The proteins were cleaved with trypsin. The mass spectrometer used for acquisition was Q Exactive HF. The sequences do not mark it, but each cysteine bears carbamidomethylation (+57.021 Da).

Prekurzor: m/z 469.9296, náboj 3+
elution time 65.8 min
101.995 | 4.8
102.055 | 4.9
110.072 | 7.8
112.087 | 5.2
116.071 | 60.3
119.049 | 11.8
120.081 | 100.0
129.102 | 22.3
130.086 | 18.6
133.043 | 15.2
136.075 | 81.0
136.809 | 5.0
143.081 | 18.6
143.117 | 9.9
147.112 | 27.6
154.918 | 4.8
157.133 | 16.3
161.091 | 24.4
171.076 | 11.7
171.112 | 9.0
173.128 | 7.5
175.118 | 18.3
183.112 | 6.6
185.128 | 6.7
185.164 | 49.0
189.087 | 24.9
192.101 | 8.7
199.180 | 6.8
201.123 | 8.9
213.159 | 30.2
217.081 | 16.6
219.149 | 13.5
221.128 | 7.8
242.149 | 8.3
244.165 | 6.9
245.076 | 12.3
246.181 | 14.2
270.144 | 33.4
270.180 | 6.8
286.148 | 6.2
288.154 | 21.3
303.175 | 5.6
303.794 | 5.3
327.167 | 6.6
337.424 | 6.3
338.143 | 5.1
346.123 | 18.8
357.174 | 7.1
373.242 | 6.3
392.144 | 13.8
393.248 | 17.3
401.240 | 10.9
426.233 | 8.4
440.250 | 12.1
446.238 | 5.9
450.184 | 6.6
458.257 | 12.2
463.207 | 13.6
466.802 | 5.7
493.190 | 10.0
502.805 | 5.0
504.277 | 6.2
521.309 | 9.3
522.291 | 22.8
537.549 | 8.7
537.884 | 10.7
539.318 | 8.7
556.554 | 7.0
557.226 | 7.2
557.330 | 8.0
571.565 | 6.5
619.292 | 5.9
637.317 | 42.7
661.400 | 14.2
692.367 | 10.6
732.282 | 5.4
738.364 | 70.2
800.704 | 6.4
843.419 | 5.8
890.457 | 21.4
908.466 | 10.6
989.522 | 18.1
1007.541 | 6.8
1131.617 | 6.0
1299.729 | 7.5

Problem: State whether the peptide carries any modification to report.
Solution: No, none to report.

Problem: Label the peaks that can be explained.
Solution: y1 (147.112); y2 (246.181); y3 (393.248); y4 (522.291); y5 (637.317); y6 (738.364); y7(2+) (426.233); y8 (908.466); y9 (1007.541); y9(2+) (504.277); b2 (189.087); b3 (288.154); b4 (401.240); b6 (557.330); y1-H2O (129.102); y1-NH3 (130.086); y8-H2O (890.457); y9-H2O (989.522); b2-H2O (171.076); b3-H2O (270.144); b6-H2O (539.318); a2 (161.091); a4 (373.242); GL-CO internal (143.117); GL internal (171.112); TV-CO internal (173.128); TV-H2O internal (183.112); VI-CO internal (185.164); TV internal (201.123); VI internal (213.159); TD internal (217.081); DE internal (245.076); IVG internal (270.180); TDE internal (346.123); DEF internal (392.144); TDEF internal (493.190); imm E (102.055); imm F (120.081)

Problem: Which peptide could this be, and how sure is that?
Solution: STVIVGLTDEFVK - 0.99

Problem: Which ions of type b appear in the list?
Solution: b2, b3, b4 and b6.

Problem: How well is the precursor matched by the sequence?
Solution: The calculated m/z comes out at 469.9292, for an error of +0.9 ppm.

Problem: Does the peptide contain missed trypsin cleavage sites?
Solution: None were missed.